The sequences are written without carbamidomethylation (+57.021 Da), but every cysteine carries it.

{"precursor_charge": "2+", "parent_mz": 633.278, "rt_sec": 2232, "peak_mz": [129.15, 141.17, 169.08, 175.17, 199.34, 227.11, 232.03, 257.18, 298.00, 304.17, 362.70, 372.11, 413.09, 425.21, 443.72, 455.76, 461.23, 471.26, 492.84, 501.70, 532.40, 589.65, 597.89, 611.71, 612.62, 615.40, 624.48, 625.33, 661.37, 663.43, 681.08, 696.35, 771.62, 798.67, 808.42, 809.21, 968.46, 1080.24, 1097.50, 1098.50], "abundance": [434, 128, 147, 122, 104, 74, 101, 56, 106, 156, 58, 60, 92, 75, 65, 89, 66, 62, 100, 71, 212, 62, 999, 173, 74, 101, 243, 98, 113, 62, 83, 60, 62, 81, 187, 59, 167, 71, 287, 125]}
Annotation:
y1 175.17
y2 304.17
y4 532.40
y5 661.37
y6 808.42
y7 968.46
y8 1097.50
y9²⁺ 597.89
b2 169.08
a2 141.17
precursor-H2O²⁺ 624.48
y8 13C 1098.50
Candidates:
1) APECFEVEER: almost certain, 99%
Formula: C53H80N14O20S
Calculated monoisotopic mass: 1264.5394 Da
Matched intensity: 53%
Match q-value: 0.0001
Measured neutral mass: 1264.541 Da

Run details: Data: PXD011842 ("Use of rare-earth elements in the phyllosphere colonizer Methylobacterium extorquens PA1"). The sample derives from Methylorubrum extorquens PA1. Experimental condition: strain: PA1; material: bacterial cells; setting: in planta (Arabidopsis thaliana phyllosphere). Protein cleavage by trypsin. Instrument = Orbitrap Fusion; fragmentation = HCD. MS2 resolution: low (0.5 m/z tolerance).